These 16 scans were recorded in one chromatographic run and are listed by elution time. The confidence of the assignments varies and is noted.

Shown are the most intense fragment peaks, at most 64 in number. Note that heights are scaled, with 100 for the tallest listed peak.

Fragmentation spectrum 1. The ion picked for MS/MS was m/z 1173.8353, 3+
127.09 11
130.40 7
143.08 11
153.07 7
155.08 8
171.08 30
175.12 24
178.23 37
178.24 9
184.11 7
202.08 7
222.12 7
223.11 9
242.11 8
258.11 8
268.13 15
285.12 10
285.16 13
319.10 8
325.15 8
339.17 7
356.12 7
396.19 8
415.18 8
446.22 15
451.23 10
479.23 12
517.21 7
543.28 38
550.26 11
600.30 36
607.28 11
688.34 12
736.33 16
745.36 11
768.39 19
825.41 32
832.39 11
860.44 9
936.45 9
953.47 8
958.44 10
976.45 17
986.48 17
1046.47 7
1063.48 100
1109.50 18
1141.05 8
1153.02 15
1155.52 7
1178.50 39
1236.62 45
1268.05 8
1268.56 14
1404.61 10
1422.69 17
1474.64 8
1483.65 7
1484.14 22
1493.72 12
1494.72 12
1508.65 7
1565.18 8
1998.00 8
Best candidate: GGSTSYGTGSETESPRNPSSAGSWN[Deamidated]SGSSGPGSTGNR as its M+1 isotope (0.85)
Formula: C139H212N46O62
Backbone bonds with an ion: 15 of 36
Identified fragments:
175.12,y1
688.34,y7
745.36,y8
832.39,y9
976.45,y11
1063.48,y12
1178.50,y13
1508.65,y16
1109.50,y23^2+
1153.02,y24^2+
1268.05,y26^2+
1404.61,y29^2+
1483.65,y31^2+
1565.18,y32^2+
202.08,b3
958.44,y11-H2O
1046.47,y12-NH3
1474.64,y31-H2O^2+
285.12,b4-H2O
242.11,int(SGP)
415.18,int(TESP)
1268.56,y26^2+ 13C
1484.14,y31^2+ 13C

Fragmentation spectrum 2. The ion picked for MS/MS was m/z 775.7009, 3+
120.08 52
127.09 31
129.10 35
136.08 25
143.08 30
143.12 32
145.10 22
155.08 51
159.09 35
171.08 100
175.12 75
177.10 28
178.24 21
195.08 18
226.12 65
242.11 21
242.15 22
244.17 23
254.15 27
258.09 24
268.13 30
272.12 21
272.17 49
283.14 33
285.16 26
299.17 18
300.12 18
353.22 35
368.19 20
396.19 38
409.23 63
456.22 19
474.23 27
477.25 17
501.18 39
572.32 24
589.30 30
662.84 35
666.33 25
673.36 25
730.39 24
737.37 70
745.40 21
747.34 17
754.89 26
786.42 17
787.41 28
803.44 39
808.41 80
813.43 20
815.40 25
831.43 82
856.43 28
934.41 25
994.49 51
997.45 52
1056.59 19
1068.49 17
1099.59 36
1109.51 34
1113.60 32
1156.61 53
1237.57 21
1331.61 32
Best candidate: [Carbamyl]-RATTVTGTPC[Carbamidomethyl]QDWAAQEPHR (0.55)
Identified fragments:
175.12,y1
409.23,y3
666.33,y5
737.37,y6
808.41,y7
994.49,y8
1109.51,y9
1237.57,y10
572.32,b5
673.36,b6
730.39,b7
831.43,b8
1331.61,b12
456.22,b4-NH3
813.43,b8-H2O
803.44,a8
501.18,int(PC[Carbamidomethyl]QD)
159.09,Imm-W

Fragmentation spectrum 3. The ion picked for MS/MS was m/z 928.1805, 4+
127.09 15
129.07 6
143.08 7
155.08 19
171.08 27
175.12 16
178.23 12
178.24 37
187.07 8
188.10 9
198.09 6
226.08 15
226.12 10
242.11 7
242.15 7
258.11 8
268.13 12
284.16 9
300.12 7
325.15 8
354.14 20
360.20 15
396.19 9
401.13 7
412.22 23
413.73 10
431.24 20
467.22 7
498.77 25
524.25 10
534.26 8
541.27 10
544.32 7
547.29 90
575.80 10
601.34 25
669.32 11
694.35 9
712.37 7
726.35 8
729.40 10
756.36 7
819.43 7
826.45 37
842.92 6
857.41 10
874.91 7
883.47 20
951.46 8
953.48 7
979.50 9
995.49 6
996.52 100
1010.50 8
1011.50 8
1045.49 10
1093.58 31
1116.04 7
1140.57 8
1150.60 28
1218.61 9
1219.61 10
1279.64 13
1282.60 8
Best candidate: AGEP[Oxidation]GLQGPAGPP[Oxidation]GEKGEP[Oxidation]GDDGPSGAEGPP[Oxidation]GPQGLAGQR (0.30)
Identified fragments:
175.12,y1
360.20,y3
431.24,y4
544.32,y5
601.34,y6
729.40,y7
826.45,y8
413.73,y8^2+
883.47,y9
996.52,y10
498.77,y10^2+
1093.58,y11
547.29,y11^2+
1150.60,y12
575.80,y12^2+
1279.64,y13
129.07,b2
258.11,b3
541.27,b6
669.32,b7
726.35,b8
951.46,b11
712.37,y7-NH3
979.50,y10-NH3
127.09,int(GP-CO)
143.08,int(P[Oxidation]G-CO)
155.08,int(GP)
171.08,int(P[Oxidation]G)
187.07,int(GE)
226.12,int(PQ)
242.11,int(GPS)
242.15,int(LQ)
268.13,int(GPP[Oxidation])
284.16,int(P[Oxidation]GL)
300.12,int(GEP[Oxidation])
325.15,int(GPP[Oxidation]G)
396.19,int(P[Oxidation]GPQ)
401.13,int(P[Oxidation]GDD)
412.22,int(P[Oxidation]GLQ)

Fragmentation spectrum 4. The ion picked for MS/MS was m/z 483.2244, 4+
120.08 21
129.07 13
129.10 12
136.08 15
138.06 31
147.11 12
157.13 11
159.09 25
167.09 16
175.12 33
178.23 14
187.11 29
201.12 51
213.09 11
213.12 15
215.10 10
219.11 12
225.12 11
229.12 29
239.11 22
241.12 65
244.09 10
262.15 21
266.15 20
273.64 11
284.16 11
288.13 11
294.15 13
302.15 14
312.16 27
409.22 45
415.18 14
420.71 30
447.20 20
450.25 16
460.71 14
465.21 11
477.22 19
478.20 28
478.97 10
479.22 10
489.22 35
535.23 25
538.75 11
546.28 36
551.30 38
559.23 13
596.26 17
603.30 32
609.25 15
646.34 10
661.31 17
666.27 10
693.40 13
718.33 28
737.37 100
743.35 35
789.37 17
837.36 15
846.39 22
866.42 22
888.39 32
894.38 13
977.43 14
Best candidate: QQTHMLDVM[Carbamidomethyl]QDHFSR (0.40); alternatively QQTHMLDVMQDH[Carbamidomethyl]FSR (0.25); alternatively QQTHMLDVMQD[Carbamidomethyl]HFSR (0.10)
Same sequence; the site is what is uncertain.
Identified fragments for the leading candidate:
175.12,y1
262.15,y2
409.22,y3
546.28,y4
273.64,y4^2+
661.31,y5
789.37,y6
977.43,y7
489.22,y7^2+
538.75,y8^2+
596.26,y9^2+
718.33,y11^2+
479.22,y11^3+
239.11,b2-H2O
478.20,b4-NH3
609.25,b5-NH3
837.36,b7-NH3
478.97,prec-NH3^4+
120.08,Imm-F

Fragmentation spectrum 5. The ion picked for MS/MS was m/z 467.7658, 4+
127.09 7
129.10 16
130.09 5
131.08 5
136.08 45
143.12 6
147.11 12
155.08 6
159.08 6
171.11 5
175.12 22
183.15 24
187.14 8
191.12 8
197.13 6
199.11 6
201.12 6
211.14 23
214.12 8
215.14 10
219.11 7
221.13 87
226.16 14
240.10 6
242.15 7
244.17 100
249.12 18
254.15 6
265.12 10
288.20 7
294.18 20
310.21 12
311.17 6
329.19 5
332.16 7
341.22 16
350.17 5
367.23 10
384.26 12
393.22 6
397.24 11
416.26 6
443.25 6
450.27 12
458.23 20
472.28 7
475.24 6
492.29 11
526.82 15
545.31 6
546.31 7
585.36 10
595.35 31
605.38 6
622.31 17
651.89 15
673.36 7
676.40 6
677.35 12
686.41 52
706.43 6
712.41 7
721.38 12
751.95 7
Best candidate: YEASLIHALRPAGAQLR as its M+2 isotope (0.99)
Formula: C83H136N26O23
Backbone bonds with an ion: 8 of 16
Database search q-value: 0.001
Identified fragments:
175.12,y1
288.20,y2
416.26,y3
712.41,y7
526.82,y10^2+
595.35,y11^2+
397.24,y11^3+
651.89,y12^2+
751.95,y14^2+
677.35,b6
265.12,a2
136.08,Imm-Y

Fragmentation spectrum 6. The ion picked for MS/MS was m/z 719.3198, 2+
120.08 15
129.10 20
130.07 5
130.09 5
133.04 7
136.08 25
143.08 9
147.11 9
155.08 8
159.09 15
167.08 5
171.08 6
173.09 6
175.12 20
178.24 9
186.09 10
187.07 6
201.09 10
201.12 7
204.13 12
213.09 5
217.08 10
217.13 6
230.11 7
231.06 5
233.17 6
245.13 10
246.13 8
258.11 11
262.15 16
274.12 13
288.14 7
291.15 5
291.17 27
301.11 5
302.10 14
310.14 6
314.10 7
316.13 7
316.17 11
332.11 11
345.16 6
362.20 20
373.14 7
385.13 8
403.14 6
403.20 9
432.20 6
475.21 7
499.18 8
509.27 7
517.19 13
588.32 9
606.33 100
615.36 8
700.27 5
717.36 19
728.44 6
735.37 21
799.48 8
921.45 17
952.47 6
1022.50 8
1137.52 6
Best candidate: [Carbamyl]-AADDTWEPFASGK (0.85)
Formula: C63H88N16O23
Backbone bonds with an ion: 11 of 12
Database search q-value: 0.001
Identified fragments:
147.11,y1
204.13,y2
291.17,y3
362.20,y4
509.27,y5
606.33,y6
735.37,y7
921.45,y8
1022.50,y9
1137.52,y10
186.09,b2
301.11,b3
517.19,b5
129.10,y1-H2O
130.09,y1-NH3
588.32,y6-H2O
717.36,y7-H2O
499.18,b5-H2O
187.07,int(AD)
217.08,int(DT)
217.13,int(PF-CO)
231.06,int(DD)
245.13,int(PF)
288.14,int(TW)
302.10,int(ADD)
314.10,int(DDT-H2O)
316.13,int(WE)
316.17,int(PFA)
332.11,int(DDT)
403.14,int(ADDT)
403.20,int(PFAS)
120.08,Imm-F
159.09,Imm-W

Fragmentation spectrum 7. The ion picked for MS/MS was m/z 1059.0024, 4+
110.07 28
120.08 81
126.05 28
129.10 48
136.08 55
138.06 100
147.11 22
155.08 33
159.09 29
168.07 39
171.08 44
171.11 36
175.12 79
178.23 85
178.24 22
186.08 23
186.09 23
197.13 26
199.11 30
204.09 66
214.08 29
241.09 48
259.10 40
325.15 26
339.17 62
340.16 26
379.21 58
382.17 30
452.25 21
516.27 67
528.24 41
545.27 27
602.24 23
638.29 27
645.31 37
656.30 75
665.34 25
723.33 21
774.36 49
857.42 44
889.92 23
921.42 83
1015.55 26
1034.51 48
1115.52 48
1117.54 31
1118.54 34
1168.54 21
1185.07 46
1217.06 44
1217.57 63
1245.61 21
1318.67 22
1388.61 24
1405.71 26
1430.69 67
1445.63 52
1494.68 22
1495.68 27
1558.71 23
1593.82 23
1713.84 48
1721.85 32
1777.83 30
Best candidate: TPFVTHPGYDTGN[Deamidated]GIQLPGTSGQQPSVGQQM[Oxidation]IFEEHGFR as its M+1 isotope (0.90)
Formula: C186H275N51O61S
Backbone bonds with an ion: 16 of 38
Identified fragments:
175.12,y1
379.21,y3
516.27,y4
645.31,y5
774.36,y6
921.42,y7
1034.51,y8
1494.68,y12
1777.83,y15
1168.54,y21^2+
1217.06,y22^2+
199.11,b2
1115.52,b10
1388.61,b13
1445.63,b14
723.33,b14^2+
1558.71,b15
1117.54,y9-CH4SO
1245.61,y10-CH4SO
1430.69,y12-CH4SO
1713.84,y15-CH4SO
1185.07,y22-CH4SO^2+
665.34,b6-H2O
171.11,a2
528.24,int(PGTSGQ)
110.07,Imm-H
120.08,Imm-F
136.08,Imm-Y
1118.54,y9-CH4SO 13C
1495.68,y12 13C

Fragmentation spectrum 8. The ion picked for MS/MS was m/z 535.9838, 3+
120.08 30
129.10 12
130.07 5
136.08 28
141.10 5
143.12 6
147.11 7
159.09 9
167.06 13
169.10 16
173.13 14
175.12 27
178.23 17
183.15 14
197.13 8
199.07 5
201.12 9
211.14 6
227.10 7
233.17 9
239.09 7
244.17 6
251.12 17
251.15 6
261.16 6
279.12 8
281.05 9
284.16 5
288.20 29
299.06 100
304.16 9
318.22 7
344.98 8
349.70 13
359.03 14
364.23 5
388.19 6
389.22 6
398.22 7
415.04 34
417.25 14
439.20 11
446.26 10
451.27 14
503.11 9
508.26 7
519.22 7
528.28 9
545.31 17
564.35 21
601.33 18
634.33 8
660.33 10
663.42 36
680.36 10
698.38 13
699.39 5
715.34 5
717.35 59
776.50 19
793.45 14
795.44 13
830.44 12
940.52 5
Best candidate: SLLHLVLLGN[Deamidated]QIER (0.98)
Formula: C72H124N20O21
Backbone bonds with an ion: 11 of 13
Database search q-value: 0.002
Identified fragments:
175.12,y1
304.16,y2
417.25,y3
545.31,y4
660.33,y5
717.35,y6
830.44,y7
201.12,b2
451.27,b4
564.35,b5
663.42,b6
776.50,b7
528.28,y4-NH3
173.13,a2
364.23,int(LLH)

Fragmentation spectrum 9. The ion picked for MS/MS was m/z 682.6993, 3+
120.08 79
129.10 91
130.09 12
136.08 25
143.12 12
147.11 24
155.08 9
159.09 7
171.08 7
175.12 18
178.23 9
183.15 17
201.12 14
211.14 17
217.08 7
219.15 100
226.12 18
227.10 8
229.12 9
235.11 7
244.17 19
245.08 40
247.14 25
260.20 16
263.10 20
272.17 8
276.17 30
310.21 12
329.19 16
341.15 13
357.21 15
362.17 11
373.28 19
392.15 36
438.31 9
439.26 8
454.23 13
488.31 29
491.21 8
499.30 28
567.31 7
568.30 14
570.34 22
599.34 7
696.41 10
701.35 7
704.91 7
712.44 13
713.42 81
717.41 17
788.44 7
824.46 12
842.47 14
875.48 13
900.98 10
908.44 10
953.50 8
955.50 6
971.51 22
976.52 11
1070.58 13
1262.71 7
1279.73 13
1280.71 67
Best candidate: VFDEFKPLVEEPQN[Deamidated]LIK (0.98)
Formula: C96H148N20O29
Backbone bonds with an ion: 13 of 16
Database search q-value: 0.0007
Identified fragments:
147.11,y1
260.20,y2
373.28,y3
488.31,y4
713.42,y6
357.21,y6^2+
842.47,y7
971.51,y8
1070.58,y9
1280.71,y11
704.91,y12^2+
247.14,b2
362.17,b3
491.21,b4
976.52,b8
129.10,y1-H2O
130.09,y1-NH3
599.34,y5-NH3
824.46,y7-H2O
953.50,y8-H2O
1262.71,y11-H2O
219.15,a2
183.15,int(PL-CO)
201.12,int(VE-CO)
211.14,int(PL)
217.08,int(DE-CO)
226.12,int(PQ)
227.10,int(EP)
229.12,int(VE)
235.11,int(FD-CO)
245.08,int(DE)
263.10,int(FD)
276.17,int(FK)
310.21,int(PLV)
341.15,int(PQN[Deamidated])
392.15,int(FDE)
438.31,int(KPLV)
439.26,int(PLVE)
454.23,int(PQN[Deamidated]L)
568.30,int(PLVEE)
120.08,Imm-F

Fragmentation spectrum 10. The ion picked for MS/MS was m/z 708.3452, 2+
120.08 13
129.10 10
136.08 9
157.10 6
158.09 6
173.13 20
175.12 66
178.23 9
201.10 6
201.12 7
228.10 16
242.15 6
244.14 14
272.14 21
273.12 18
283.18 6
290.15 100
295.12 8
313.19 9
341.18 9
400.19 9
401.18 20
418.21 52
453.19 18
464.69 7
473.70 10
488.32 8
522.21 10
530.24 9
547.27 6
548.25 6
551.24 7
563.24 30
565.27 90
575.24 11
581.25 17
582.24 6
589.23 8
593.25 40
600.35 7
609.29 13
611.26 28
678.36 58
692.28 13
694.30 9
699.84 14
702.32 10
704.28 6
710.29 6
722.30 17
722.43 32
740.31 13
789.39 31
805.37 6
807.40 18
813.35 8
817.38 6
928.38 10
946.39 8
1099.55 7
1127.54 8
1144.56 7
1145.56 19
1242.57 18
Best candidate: ASSIIDELFQDR with a sodium ion in place of a proton (+21.982 Da); the site is not settled (0.90)
Identified fragments:
175.12,y1
290.15,y2
418.21,y3
565.27,y4
678.36,y5
807.40,y6
609.29,b6
158.09,y1-NH3
272.14,y2-H2O
273.12,y2-NH3
400.19,y3-H2O
401.18,y3-NH3
547.27,y4-H2O
548.25,y4-NH3
789.39,y6-H2O
228.10,b3-H2O
341.18,b4-H2O
173.13,int(SI-CO)
201.12,int(SI)
120.08,Imm-F

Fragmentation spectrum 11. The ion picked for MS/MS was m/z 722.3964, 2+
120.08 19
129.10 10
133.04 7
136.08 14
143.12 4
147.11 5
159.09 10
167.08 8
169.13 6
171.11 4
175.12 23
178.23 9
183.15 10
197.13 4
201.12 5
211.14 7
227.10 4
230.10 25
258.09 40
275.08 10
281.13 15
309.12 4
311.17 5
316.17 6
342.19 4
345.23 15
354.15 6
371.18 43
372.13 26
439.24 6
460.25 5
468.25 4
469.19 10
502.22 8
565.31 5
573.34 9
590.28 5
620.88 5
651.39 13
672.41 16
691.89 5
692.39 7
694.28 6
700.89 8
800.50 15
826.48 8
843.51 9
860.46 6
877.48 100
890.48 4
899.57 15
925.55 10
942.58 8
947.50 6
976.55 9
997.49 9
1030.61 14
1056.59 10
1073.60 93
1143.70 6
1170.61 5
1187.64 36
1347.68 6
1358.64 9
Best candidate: C[Carbamidomethyl]PLMVK[Carbamyl]VLDAVR (0.85)
Formula: C62H110N18O17S2
Backbone bonds with an ion: 10 of 11
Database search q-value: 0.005
Identified fragments:
175.12,y1
345.23,y3
460.25,y4
573.34,y5
672.41,y6
843.51,y7
942.58,y8
258.09,b2
371.18,b3
502.22,b4
1170.61,b10
826.48,y7-NH3
925.55,y8-NH3
1056.59,y9-NH3
133.04,a1
230.10,a2
342.19,int(PLM)

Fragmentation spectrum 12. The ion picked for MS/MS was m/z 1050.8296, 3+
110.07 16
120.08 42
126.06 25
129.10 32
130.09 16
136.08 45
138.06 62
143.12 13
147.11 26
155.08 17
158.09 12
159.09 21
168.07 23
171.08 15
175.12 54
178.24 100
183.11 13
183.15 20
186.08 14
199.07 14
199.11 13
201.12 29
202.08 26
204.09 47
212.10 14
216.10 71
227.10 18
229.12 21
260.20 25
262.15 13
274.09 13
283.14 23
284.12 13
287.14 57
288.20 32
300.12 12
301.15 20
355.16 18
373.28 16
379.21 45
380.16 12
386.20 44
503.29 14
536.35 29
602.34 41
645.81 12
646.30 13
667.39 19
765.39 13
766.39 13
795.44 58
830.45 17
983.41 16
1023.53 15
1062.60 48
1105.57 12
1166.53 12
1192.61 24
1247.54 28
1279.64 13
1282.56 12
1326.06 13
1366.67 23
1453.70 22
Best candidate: NSVDELN[Ammonia-loss]NNVEAVSQTSSSSFQYMYLLK (0.25); alternatively NSVDELNN[Ammonia-loss]NVEAVSQTSSSSFQYMYLLK (0.25); alternatively NSVDELNNN[Ammonia-loss]VEAVSQTSSSSFQYMYLLK (0.25)
Same sequence; the site is what is uncertain.
Identified fragments for the leading candidate:
147.11,y1
260.20,y2
373.28,y3
536.35,y4
667.39,y5
830.45,y6
1105.57,y8
1192.61,y9
1279.64,y10
1366.67,y11
1453.70,y12
202.08,b2
301.15,b3
983.41,b9
1282.56,b12
129.10,y1-H2O
130.09,y1-NH3
283.14,b3-H2O
284.12,b3-NH3
386.20,int(AVSQ)
120.08,Imm-F
136.08,Imm-Y

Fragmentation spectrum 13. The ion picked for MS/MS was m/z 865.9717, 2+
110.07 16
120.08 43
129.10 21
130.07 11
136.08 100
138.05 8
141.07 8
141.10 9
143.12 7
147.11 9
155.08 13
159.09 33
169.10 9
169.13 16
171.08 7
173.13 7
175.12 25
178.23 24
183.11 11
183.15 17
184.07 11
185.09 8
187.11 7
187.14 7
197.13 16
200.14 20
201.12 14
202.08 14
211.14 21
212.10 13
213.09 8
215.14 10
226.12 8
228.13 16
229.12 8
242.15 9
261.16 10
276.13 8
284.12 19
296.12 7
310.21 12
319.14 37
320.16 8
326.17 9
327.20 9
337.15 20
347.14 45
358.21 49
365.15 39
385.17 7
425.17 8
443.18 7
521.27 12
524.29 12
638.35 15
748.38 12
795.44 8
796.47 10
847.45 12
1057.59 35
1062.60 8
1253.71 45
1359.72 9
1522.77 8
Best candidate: [Carbamyl]-GTYIPVPIVSELQSGK (0.40)
Identified fragments:
147.11,y1
748.38,y7
847.45,y8
1057.59,y10
1253.71,y12
202.08,b2
365.15,b3
129.10,y1-H2O
187.11,y2-NH3
184.07,b2-H2O
347.14,b3-H2O
337.15,a3
310.21,int(IPV)
136.08,Imm-Y

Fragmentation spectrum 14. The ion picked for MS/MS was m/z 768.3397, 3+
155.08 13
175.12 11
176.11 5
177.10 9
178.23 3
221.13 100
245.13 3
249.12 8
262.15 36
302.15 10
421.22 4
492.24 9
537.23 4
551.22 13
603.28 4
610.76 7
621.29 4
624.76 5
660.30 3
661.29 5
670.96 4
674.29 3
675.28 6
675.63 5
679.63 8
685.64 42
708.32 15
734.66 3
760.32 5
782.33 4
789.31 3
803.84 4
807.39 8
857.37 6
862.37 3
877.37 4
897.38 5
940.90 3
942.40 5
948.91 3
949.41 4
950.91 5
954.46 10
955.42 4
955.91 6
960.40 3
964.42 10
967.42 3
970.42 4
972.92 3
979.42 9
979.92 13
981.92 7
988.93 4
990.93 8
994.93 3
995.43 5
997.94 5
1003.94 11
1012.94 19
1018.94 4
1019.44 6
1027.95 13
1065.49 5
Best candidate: TFPGFFSPMLGEFVSETESR + a calcium ion in place of two protons (+37.947 Da) (site open) (0.90)
Identified fragments:
175.12,y1
262.15,y2
492.24,y4
621.29,y5
708.32,y6
807.39,y7
954.46,y8
760.32,y13^2+
803.84,y14^2+
877.37,y15^2+
950.91,y16^2+
979.42,y17^2+
1027.95,y18^2+
685.64,y18^3+
734.66,y19^3+
249.12,b2
245.13,y2-NH3
603.28,y5-H2O
942.40,y16-NH3^2+
970.42,y17-H2O^2+
1018.94,y18-H2O^2+
1019.44,y18-NH3^2+
221.13,a2
155.08,int(PG)
302.15,int(FPG)
979.92,y17^2+ 13C

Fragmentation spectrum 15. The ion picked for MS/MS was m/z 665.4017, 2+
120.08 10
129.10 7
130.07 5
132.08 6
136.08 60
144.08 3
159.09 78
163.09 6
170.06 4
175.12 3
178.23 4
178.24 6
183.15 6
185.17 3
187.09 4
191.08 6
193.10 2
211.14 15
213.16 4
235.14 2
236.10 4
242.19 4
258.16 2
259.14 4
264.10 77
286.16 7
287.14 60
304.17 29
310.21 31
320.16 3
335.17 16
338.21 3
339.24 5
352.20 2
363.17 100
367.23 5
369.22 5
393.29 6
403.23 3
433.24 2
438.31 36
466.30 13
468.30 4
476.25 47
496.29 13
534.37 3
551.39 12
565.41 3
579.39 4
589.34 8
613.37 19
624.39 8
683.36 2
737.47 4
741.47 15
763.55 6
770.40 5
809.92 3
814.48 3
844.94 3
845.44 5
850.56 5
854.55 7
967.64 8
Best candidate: [Carbamyl]-GYVIIKPLVWV (0.90)
Formula: C67H104N14O14
Backbone bonds with an ion: 8 of 10
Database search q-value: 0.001
Identified fragments:
304.17,y2
403.23,y3
613.37,y5
741.47,y6
854.55,y7
967.64,y8
264.10,b2
363.17,b3
476.25,b4
589.34,b5
814.48,b7
286.16,y2-H2O
236.10,a2
335.17,a3
183.15,int(PL-CO)
185.17,int(VI-CO)
211.14,int(PL)
213.16,int(VI)
242.19,int(IK)
310.21,int(PLV)
339.24,int(IKP)
438.31,int(KPLV)
496.29,int(PLVW)
136.08,Imm-Y
159.09,Imm-W

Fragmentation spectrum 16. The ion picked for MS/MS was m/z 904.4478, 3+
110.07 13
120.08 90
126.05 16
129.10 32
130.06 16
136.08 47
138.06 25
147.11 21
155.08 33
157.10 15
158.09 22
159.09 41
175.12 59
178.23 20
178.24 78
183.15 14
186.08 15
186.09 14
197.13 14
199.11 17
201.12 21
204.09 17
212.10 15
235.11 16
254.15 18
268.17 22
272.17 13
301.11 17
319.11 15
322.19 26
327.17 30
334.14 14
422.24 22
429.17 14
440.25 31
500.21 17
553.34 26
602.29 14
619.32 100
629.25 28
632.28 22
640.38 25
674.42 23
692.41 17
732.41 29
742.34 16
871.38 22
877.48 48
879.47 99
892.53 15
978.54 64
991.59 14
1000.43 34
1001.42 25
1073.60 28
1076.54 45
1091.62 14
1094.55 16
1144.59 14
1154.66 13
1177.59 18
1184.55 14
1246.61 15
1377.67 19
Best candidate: [Carbamidomethyl]-GADQAELEEIAFDSSLVFIPAEFR (0.70)
Identified fragments:
175.12,y1
322.19,y2
619.32,y5
732.41,y6
879.47,y7
978.54,y8
1091.62,y9
186.09,b2
301.11,b3
429.17,b4
500.21,b5
629.25,b6
742.34,b7
871.38,b8
1000.43,b9
1184.55,b11
602.29,y5-NH3
158.09,a2
201.12,int(SL)
334.14,int(AFD)
120.08,Imm-F

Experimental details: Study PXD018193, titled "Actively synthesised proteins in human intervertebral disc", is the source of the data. Sample origin: Homo sapiens. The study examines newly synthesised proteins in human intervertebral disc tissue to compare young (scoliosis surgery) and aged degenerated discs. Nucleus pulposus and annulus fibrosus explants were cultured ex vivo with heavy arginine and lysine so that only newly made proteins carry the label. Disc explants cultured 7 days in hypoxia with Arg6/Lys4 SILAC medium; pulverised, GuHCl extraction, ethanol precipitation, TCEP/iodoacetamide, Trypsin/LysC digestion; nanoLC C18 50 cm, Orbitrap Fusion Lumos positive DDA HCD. Sample conditions: material: nucleus pulposus; treatment: ex vivo explant culture with heavy arginine and lysine in hypoxia (1% oxygen); time: 7 days; medium: arginine- and lysine-free alpha-MEM with 10% dialysed FBS, Arg6 and Lys4. Peptides were generated by digestion with trypsin. Spectra were recorded on Orbitrap Fusion Lumos using HCD fragmentation.